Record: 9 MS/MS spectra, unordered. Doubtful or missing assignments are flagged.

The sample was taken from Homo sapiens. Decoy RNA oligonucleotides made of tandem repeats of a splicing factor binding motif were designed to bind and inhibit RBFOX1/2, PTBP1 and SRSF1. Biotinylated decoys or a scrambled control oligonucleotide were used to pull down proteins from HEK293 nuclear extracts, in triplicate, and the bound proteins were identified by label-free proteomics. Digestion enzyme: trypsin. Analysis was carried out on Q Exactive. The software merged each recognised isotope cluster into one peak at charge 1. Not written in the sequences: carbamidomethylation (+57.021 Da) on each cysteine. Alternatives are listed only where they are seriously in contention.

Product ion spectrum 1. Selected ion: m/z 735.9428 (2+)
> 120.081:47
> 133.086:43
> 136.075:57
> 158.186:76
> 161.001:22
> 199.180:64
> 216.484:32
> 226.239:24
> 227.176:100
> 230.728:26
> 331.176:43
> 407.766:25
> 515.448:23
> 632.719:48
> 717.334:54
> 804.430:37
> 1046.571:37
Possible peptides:
1. LIVVLEGASLETVK	60%
2. none of these	40%
Interpreted peaks: 199.180 = a2, 227.176 = b2, 804.430 = y8, 1046.571 = y10

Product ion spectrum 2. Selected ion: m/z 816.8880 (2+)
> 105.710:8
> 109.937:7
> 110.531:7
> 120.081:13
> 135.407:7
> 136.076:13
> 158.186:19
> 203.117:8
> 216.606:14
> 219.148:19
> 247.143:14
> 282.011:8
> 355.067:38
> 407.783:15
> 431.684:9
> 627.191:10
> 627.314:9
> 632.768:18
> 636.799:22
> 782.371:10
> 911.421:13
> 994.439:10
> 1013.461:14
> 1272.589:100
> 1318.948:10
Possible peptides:
1. VFNPYTEFPEFSR	90%
Modifications: none
Calculated mass: 1631.7620 Da
Bond coverage: 4 of 12
Taxon: Homo sapiens
Interpreted peaks: 120.081 = immonium F, 136.076 = immonium Y, 219.148 = a2, 247.143 = b2, 636.799 = y10^2+, 782.371 = y6, 911.421 = y7, 1272.589 = y10

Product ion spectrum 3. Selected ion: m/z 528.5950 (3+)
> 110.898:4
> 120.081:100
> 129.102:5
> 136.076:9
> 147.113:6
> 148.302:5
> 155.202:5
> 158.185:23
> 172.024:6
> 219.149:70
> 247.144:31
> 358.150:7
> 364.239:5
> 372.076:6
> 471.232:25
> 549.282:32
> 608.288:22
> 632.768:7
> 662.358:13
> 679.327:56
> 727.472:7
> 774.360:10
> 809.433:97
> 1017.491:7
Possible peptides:
1. HGYIFSSLAGCLMK	90%
Modifications: only the fixed ones
Calculated mass: 1582.7636 Da
Bond coverage: 5 of 13
Taxon: Homo sapiens
Interpreted peaks: 120.081 = immonium F, 129.102 = y1-H2O, 136.076 = immonium Y, 147.113 = y1, 358.150 = b3, 471.232 = b4, 608.288 = y5, 679.327 = y6, 774.360 = b7-H2O

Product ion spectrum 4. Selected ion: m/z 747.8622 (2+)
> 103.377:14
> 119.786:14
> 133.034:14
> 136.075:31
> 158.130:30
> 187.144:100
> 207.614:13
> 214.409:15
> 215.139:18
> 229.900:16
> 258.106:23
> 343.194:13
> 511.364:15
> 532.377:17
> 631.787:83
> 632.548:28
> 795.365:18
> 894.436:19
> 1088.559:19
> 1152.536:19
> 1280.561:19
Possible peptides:
1. TLQEEVMEAM[+15.9949]GIK	55%
2. TLQEEVM[+15.9949]EAMGIK	35%
Same sequence; the site is what is uncertain.
Taxon: Homo sapiens
Interpreted peaks under the best match: 187.144 = a2, 215.139 = b2, 258.106 = int. QE, 343.194 = b3, 631.787 = y11-H2O^2+, 795.365 = y7, 894.436 = y8, 1152.536 = y10, 1280.561 = y11

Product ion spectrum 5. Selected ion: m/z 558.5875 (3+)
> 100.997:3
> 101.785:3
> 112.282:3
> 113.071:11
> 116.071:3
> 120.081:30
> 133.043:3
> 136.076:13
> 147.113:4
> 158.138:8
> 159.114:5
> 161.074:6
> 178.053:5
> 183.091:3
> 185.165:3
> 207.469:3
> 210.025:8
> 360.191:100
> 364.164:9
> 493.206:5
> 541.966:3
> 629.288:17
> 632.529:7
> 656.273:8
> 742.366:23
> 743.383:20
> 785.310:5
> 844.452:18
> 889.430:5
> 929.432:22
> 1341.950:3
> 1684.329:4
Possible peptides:
1. ERVEDLFEYEGCK	99%
Modifications: only the fixed ones
Calculated mass: 1672.7403 Da
Bond coverage: 7 of 12
Interpreted peaks: 120.081 = immonium F, 133.043 = immonium C(cam), 136.076 = immonium Y, 147.113 = y1, 364.164 = y3, 493.206 = y4, 629.288 = b5, 656.273 = y5, 742.366 = b6, 785.310 = y6, 889.430 = b7

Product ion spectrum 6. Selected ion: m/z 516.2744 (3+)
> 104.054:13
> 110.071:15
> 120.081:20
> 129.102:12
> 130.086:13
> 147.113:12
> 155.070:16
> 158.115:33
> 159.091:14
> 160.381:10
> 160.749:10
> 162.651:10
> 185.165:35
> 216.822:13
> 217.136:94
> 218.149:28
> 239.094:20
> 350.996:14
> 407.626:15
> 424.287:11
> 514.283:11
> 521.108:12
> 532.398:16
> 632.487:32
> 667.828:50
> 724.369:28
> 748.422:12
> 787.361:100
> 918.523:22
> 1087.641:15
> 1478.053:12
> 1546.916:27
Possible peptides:
1. VLCFHGPLLYEAK	90%
Modifications: only the fixed ones
Calculated mass: 1545.8014 Da
Bond coverage: 5 of 12
Taxon: Homo sapiens
Interpreted peaks: 110.071 = immonium H, 120.081 = immonium F, 129.102 = y1-H2O, 130.086 = y1-NH3, 147.113 = y1, 185.165 = a2, 218.149 = y2, 514.283 = y9^2+, 667.828 = y11^2+, 724.369 = y12^2+

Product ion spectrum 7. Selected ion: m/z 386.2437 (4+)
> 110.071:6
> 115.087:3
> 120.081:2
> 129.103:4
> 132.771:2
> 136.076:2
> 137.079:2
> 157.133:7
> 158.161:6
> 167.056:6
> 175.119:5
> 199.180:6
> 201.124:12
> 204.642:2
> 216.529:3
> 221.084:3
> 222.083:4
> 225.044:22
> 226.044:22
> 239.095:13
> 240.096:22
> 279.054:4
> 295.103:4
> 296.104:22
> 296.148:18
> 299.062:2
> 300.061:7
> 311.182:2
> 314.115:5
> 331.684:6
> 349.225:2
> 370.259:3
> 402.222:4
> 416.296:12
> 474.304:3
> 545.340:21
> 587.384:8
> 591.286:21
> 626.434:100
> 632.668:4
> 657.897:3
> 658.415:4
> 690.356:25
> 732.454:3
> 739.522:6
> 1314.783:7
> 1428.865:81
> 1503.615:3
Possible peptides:
1. LPQVEHVLPLLKR	90%
Modifications: none
Calculated mass: 1540.9453 Da
Bond coverage: 5 of 12
Taxon: Homo sapiens
Interpreted peaks: 110.071 = immonium H, 175.119 = y1, 370.259 = y6^2+, 402.222 = b7^2+, 416.296 = y3, 591.286 = int. PQVEH, 626.434 = y5, 657.897 = y11-NH3^2+, 690.356 = int. PQVEHV, 739.522 = y6, 1314.783 = y11-NH3, 1428.865 = y12

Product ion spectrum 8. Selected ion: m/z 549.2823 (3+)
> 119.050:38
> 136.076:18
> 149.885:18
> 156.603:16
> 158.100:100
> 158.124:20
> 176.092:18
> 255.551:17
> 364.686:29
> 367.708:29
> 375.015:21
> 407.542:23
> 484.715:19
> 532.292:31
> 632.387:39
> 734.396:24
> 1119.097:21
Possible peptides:
1. QTLDEPEVPEIFTK	60%
2. none of these	40%
Interpreted peaks: 367.708 = y6^2+, 734.396 = y6

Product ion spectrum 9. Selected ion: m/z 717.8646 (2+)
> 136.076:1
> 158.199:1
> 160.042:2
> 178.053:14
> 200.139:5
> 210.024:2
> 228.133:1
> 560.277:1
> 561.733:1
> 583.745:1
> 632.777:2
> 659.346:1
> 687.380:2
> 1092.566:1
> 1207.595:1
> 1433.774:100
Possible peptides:
1. NLDGAYQEAVINK	60%
2. none of these	40%
Interpreted peaks: 136.076 = immonium Y, 200.139 = a2, 228.133 = b2, 1092.566 = y10, 1207.595 = y11